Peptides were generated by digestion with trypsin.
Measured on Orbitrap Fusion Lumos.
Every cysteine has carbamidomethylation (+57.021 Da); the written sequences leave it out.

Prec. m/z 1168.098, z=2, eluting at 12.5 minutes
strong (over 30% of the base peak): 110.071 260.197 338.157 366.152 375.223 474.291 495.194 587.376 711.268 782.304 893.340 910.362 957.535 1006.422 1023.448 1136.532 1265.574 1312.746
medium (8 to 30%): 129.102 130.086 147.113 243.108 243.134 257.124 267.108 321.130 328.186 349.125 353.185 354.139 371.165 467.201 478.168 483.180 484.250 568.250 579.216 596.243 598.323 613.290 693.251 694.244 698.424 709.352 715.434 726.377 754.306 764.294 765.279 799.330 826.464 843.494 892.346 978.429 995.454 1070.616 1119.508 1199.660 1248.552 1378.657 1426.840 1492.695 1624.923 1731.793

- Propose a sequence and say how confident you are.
  NGGHETDAQILELNQQLVDLK
Estimated confidence: high, 99%

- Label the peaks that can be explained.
  147.113 = y1 | 260.197 = y2 | 375.223 = y3 | 474.291 = y4 | 587.376 = y5 | 715.434 = y6 | 843.494 = y7 | 957.535 = y8 | 1070.616 = y9 | 1199.660 = y10 | 1312.746 = y11 | 1624.923 = y14 | 366.152 = b4 | 495.194 = b5 | 596.243 = b6 | 711.268 = b7 | 782.304 = b8 | 910.362 = b9 | 1023.448 = b10 | 1136.532 = b11 | 1265.574 = b12 | 1378.657 = b13 | 1492.695 = b14 | 129.102 = y1-H2O | 130.086 = y1-NH3 | 826.464 = y7-NH3 | 349.125 = b4-NH3 | 478.168 = b5-NH3 | 579.216 = b6-NH3 | 693.251 = b7-H2O | 694.244 = b7-NH3 | 764.294 = b8-H2O | 765.279 = b8-NH3 | 892.346 = b9-H2O | 893.340 = b9-NH3 | 1006.422 = b10-NH3 | 1119.508 = b11-NH3 | 1248.552 = b12-NH3 | 1731.793 = b16-NH3 | 338.157 = a4 | 467.201 = a5 | 568.250 = a6 | 754.306 = a8 | 995.454 = a10 | 243.108 = internal NQ | 243.134 = internal LE | 257.124 = internal QQ | 267.108 = internal HE | 328.186 = internal LVD | 371.165 = internal NQQ | 483.180 = internal HETD | 484.250 = internal LNQQ | 110.071 = Imm-H

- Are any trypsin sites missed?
  No missed cleavages.

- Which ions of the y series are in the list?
  y1, y2, y3, y4, y5, y6, y7, y8, y9, y10, y11 and y14.